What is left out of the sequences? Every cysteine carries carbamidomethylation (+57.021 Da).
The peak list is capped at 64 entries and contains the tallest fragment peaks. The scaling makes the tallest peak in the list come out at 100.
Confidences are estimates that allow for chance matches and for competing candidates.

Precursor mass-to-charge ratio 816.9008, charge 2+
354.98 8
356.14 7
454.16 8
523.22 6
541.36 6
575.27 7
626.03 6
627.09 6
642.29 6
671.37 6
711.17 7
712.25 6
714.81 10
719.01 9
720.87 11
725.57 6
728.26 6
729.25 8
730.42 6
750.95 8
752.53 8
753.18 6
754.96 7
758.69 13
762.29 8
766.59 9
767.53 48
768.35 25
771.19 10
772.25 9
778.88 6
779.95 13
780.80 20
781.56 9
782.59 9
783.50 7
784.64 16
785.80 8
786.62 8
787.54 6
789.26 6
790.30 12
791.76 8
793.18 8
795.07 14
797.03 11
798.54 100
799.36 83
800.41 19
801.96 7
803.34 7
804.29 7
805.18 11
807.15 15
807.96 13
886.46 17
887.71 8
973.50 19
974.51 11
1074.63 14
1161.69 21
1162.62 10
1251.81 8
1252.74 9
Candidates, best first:
  GASGAGASTSSPAAATAAAR | 0.90
Mods: none
Chemical formula: C64H109N23O27
Calculated monoisotopic mass: 1631.7863 Da
Precursor error: +0.4 ppm
Matched intensity: 14%
Cleavages seen: 4 of 19
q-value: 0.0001
From protein: TatD related DNase (CHLRE_10g429601v5, A0A2K3D9S7)
Residues: 561-580
Organism: Chlamydomonas reinhardtii
Residues whose order the peaks leave open: G1-A7, S11-R20
What each peak is: b7-H2O at 454.16, b8-H2O at 541.36, b9-H2O at 642.29, b10-H2O at 729.25, y10 at 886.46, y11 at 973.50, y11 isotope at 974.51, y12 at 1074.63, y13 at 1161.69, y13 isotope at 1162.62

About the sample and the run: Source species: Chlamydomonas reinhardtii. Sample conditions: run type: fraction series; material: whole cells; fraction: 50. The proteins underwent trypsin digestion. Fragmentation method: CID. MS2 resolution: low (0.5 m/z tolerance).